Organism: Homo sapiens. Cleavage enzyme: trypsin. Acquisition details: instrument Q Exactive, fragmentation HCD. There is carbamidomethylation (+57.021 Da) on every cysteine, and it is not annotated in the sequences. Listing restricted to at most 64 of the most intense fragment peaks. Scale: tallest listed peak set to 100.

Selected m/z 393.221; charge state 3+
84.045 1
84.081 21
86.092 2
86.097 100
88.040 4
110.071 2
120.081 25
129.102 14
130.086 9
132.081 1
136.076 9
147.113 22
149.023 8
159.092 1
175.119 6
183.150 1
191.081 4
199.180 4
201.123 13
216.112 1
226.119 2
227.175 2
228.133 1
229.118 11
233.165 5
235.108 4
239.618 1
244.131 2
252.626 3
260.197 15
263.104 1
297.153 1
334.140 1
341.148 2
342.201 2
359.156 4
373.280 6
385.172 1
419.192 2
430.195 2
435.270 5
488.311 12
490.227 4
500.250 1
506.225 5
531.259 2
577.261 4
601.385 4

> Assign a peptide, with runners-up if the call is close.
DKDFAIDIIK (99%)

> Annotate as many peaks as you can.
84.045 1 ?
84.081 21 K-NH3 immonium
86.092 2 ?
86.097 100 L/I immonium
88.040 4 a1
110.071 2 ?
120.081 25 F immonium
129.102 14 y1-H2O
130.086 9 y1-NH3
132.081 1 ?
136.076 9 ?
147.113 22 y1
149.023 8 ?
159.092 1 ?
175.119 6 ?
183.150 1 ?
191.081 4 ?
199.180 4 int. II-CO
201.123 13 int. ID-CO
216.112 1 ?
226.119 2 b2-H2O
227.175 2 int. II
228.133 1 ?
229.118 11 int. ID
233.165 5 ?
235.108 4 int. DF-CO
239.618 1 ?
244.131 2 b2
252.626 3 ?
260.197 15 y2
263.104 1 int. DF
297.153 1 ?
334.140 1 int. DFA
341.148 2 b3-H2O
342.201 2 int. IDI
359.156 4 b3
373.280 6 y3
385.172 1 ?
419.192 2 ?
430.195 2 ?
435.270 5 ?
488.311 12 y4
490.227 4 ?
500.250 1 ?
506.225 5 b4
531.259 2 ?
577.261 4 b5
601.385 4 ?

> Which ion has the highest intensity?
You are looking at L/I immonium at m/z 86.097, which corresponds to the immonium ion of leucine or isoleucine.

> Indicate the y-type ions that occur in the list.
y1, y2, y3 and y4.